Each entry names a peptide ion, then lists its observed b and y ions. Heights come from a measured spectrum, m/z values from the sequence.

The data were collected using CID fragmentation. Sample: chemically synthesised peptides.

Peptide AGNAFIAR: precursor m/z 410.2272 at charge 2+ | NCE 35
129.066: 3 b_2, 175.119: 5 y_1, 243.109: 10 b_3, 246.156: 24 y_2, 253.658: 1 y_4^2+, 289.176: 1 y_5^2+, 314.146: 62 b_4, 346.198: 21 y_6^2+, 359.240: 46 y_3, 374.709: 2 y_7^2+,
461.214: 7 b_5, 506.309: 100 y_4, 574.298: 6 b_6, 577.346: 11 y_5, 645.336: 4 b_7, 691.389: 8 y_6, 748.410: 3 y_7

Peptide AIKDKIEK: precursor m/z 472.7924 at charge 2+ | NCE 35
147.113: 11 y_1, 185.128: 16 b_2, 259.171: 3 y_4^2+, 276.155: 5 y_2, 278.676: 1 b_5^2+, 313.223: 4 b_3, 335.218: 4 b_6^2+, 380.732: 75 y_6^2+, 389.239: 11 y_3, 399.740: 7 b_7^2+,
428.250: 46 b_4, 437.274: 37 y_7^2+, 517.334: 27 y_4, 556.345: 9 b_5, 632.361: 66 y_5, 669.429: 15 b_6, 760.456: 100 y_6, 798.472: 38 b_7, 873.540: 2 y_7

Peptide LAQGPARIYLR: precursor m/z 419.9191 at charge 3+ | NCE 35
175.119: 1 y_1, 185.128: 12 b_2, 288.203: 1 y_2, 313.187: 4 b_3, 347.703: 1 b_7^2+, 360.729: 1 y_5^2+, 370.208: 1 b_4, 444.774: 6 y_7^2+, 451.266: 1 y_3, 467.261: 1 b_5,
473.285: 39 y_8^2+, 485.777: 1 b_9^2+, 537.314: 100 y_9^2+, 538.298: 9 b_6, 542.319: 1 b_10^2+, 564.350: 1 y_4, 572.833: 21 y_10^2+, 694.399: 1 b_7, 791.489: 1 y_6, 970.547: 1 b_9

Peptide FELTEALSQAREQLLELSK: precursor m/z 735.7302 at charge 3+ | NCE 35
234.145: 1 y_2, 277.118: 10 b_2, 295.181: 1 y_5^2+, 347.229: 1 y_3, 390.202: 3 b_3, 476.271: 1 y_4, 480.274: 1 y_8^2+, 491.250: 2 b_4, 558.325: 4 y_9^2+, 589.356: 2 y_5,
593.843: 9 y_10^2+, 620.293: 2 b_5, 623.825: 2 b_11^2+, 657.872: 7 y_11^2+, 688.346: 2 b_12^2+, 691.330: 3 b_6, 701.388: 21 y_12^2+, 702.440: 6 y_6, 752.376: 1 b_13^2+, 757.930: 8 y_13^2+,
793.449: 27 y_14^2+, 804.414: 3 b_7, 830.498: 2 y_7, 857.970: 29 y_15^2+, 865.460: 1 b_15^2+, 891.446: 2 b_8, 908.494: 53 y_16^2+, 929.981: 1 b_16^2+, 959.541: 2 y_8, 965.036: 100 y_17^2+,
1019.504: 2 b_9, 1030.039: 7 b_18^2+, 1090.542: 1 b_10, 1115.642: 1 y_9, 1186.679: 1 y_10, 1246.643: 1 b_11, 1314.738: 1 y_11, 1375.685: 1 b_12, 1401.770: 1 y_12, 1503.744: 1 b_13

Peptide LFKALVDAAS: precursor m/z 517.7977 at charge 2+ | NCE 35
177.087: 5 y_2, 248.124: 2 y_3, 261.160: 8 b_2, 287.192: 1 b_5^2+, 336.726: 1 b_6^2+, 363.151: 18 y_4, 387.721: 1 y_8^2+, 389.255: 7 b_3, 394.239: 2 b_7^2+, 429.758: 23 b_8^2+,
460.292: 4 b_4, 461.256: 2 y_9^2+, 462.219: 21 y_5, 465.276: 100 b_9^2+, 573.376: 35 b_5, 575.304: 4 y_6, 646.341: 9 y_7, 672.444: 60 b_6, 774.436: 22 y_8, 787.471: 12 b_7,
858.508: 29 b_8, 921.504: 2 y_9, 929.545: 19 b_9

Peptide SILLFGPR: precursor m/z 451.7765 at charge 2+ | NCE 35
175.119: 1 y_1, 201.123: 30 b_2, 272.172: 8 y_2, 295.176: 1 y_5^2+, 314.207: 26 b_3, 329.193: 45 y_3, 351.719: 16 y_6^2+, 408.261: 1 y_7^2+, 427.292: 39 b_4, 476.262: 54 y_4,
574.360: 28 b_5, 589.346: 36 y_5, 631.381: 6 b_6, 702.430: 100 y_6, 728.434: 1 b_7

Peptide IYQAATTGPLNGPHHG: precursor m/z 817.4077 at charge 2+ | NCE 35
277.155: 2 b_2, 350.157: 3 y_3, 405.213: 12 b_3, 414.709: 1 y_8^2+, 443.220: 1 y_9^2+, 447.210: 4 y_4, 476.250: 7 b_4, 493.744: 2 y_10^2+, 504.231: 18 y_5, 544.268: 1 y_11^2+,
547.287: 15 b_5, 615.305: 7 y_13^2+, 618.274: 22 y_6, 648.335: 8 b_6, 679.334: 20 y_14^2+, 731.358: 32 y_7, 749.383: 10 b_7, 760.866: 6 y_15^2+, 779.892: 10 b_15^2+, 806.404: 12 b_8,
828.411: 54 y_8, 885.433: 100 y_9, 903.457: 1 b_9, 986.480: 49 y_10, 1016.541: 7 b_10, 1087.528: 58 y_11, 1130.584: 10 b_11, 1158.565: 31 y_12, 1187.605: 4 b_12, 1229.602: 18 y_13,
1357.661: 1 y_14, 1421.717: 2 b_14

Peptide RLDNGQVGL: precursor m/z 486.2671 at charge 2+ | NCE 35
189.123: 45 y_2, 250.135: 1 b_4^2+, 270.192: 2 b_2, 278.646: 1 b_5^2+, 288.192: 41 y_3, 342.675: 4 b_6^2+, 385.219: 2 b_3, 392.209: 25 b_7^2+, 416.250: 1 y_4, 420.720: 50 b_8^2+,
473.272: 3 y_5, 499.262: 3 b_4, 556.284: 1 b_5, 587.315: 1 y_6, 684.342: 73 b_6, 702.342: 1 y_7, 783.411: 100 b_7, 840.432: 20 b_8

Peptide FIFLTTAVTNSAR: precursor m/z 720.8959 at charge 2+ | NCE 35
246.156: 7 y_2, 261.160: 14 b_2, 324.177: 1 y_6^2+, 333.188: 11 y_3, 408.228: 31 b_3, 410.220: 1 y_8^2+, 447.231: 44 y_4, 517.285: 2 y_10^2+, 521.312: 20 b_4, 548.279: 87 y_5,
590.820: 24 y_11^2+, 622.360: 23 b_5, 647.347: 100 y_6, 647.362: 100 y_12^2+, 723.408: 1 b_6, 794.445: 28 b_7, 819.432: 59 y_8, 893.513: 32 b_8, 920.480: 74 y_9, 994.561: 22 b_9,
1033.564: 26 y_10, 1108.604: 6 b_10, 1180.632: 28 y_11, 1195.636: 9 b_11, 1266.673: 3 b_12, 1293.716: 2 y_12

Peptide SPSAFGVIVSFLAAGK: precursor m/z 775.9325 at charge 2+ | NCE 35
272.124: 7 b_3, 275.171: 4 y_3, 343.161: 11 b_4, 346.208: 8 y_4, 396.734: 1 y_8^2+, 453.276: 1 y_9^2+, 459.293: 12 y_5, 490.230: 17 b_5, 502.811: 2 y_10^2+, 531.321: 2 y_11^2+,
547.251: 4 b_6, 606.361: 32 y_6, 640.374: 11 y_13^2+, 646.320: 31 b_7, 693.393: 43 y_7, 732.417: 20 y_15^2+, 759.404: 31 b_8, 792.461: 45 y_8, 858.472: 22 b_9, 905.545: 72 y_9,
945.504: 14 b_10, 1004.614: 19 y_10, 1061.635: 76 y_11, 1092.572: 8 b_11, 1205.656: 9 b_12, 1208.704: 100 y_12, 1276.694: 6 b_13, 1279.741: 10 y_13, 1347.731: 7 b_14, 1366.773: 5 y_14,
1404.752: 3 b_15, 1463.826: 1 y_15

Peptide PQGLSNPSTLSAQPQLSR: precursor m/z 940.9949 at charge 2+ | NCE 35
262.151: 1 y_2, 283.140: 2 b_3, 375.235: 2 y_3, 396.224: 6 b_4, 483.256: 4 b_5, 500.283: 1 y_9^2+, 503.294: 1 y_4, 594.323: 1 y_11^2+, 597.299: 17 b_6, 600.346: 75 y_5,
642.849: 1 y_12^2+, 694.352: 2 b_7, 699.870: 1 y_13^2+, 728.405: 18 y_6, 743.386: 1 y_14^2+, 781.384: 3 b_8, 799.442: 15 y_7, 828.439: 5 y_16^2+, 882.432: 3 b_9, 886.474: 48 y_8,
892.469: 3 y_17^2+, 995.516: 9 b_10, 999.558: 21 y_9, 1082.548: 3 b_11, 1100.606: 11 y_10, 1153.585: 4 b_12, 1187.638: 8 y_11, 1281.643: 23 b_13, 1284.691: 100 y_12, 1378.696: 1 b_14,
1398.734: 17 y_13, 1485.766: 18 y_14, 1506.755: 1 b_15, 1598.850: 2 y_15, 1619.839: 2 b_16, 1655.871: 9 y_16, 1706.871: 2 b_17

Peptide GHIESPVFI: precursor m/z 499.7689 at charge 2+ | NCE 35
195.088: 1 b_2, 219.111: 1 b_4^2+, 279.170: 48 y_2, 308.172: 1 b_3, 311.153: 1 b_6^2+, 360.687: 1 b_7^2+, 378.239: 1 y_3, 434.222: 100 b_8^2+, 437.214: 3 b_4, 471.258: 3 y_8^2+,
475.292: 3 y_4, 524.246: 3 b_5, 562.324: 2 y_5, 621.299: 1 b_6, 691.366: 1 y_6, 720.367: 71 b_7, 804.450: 1 y_7, 867.436: 40 b_8

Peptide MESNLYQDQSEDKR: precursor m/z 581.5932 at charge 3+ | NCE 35
175.119: 1 y_1, 209.624: 1 y_3^2+, 261.090: 8 b_2, 274.145: 1 y_4^2+, 303.214: 7 y_2, 317.661: 1 y_5^2+, 348.122: 1 b_3, 381.691: 2 y_6^2+, 418.241: 1 y_3, 439.204: 1 y_7^2+,
462.165: 1 b_4, 503.233: 2 y_8^2+, 547.283: 1 y_4, 575.249: 1 b_5, 584.765: 1 y_9^2+, 634.315: 1 y_5, 641.307: 4 y_10^2+, 698.329: 8 y_11^2+, 738.313: 1 b_6, 741.845: 100 y_12^2+,
762.374: 2 y_6, 784.830: 1 b_13^2+, 806.366: 37 y_13^2+, 866.371: 1 b_7, 877.401: 1 y_7, 981.398: 1 b_8, 1005.460: 1 y_8, 1109.457: 1 b_9, 1168.523: 1 y_9, 1196.489: 1 b_10,
1325.531: 1 b_11, 1440.558: 1 b_12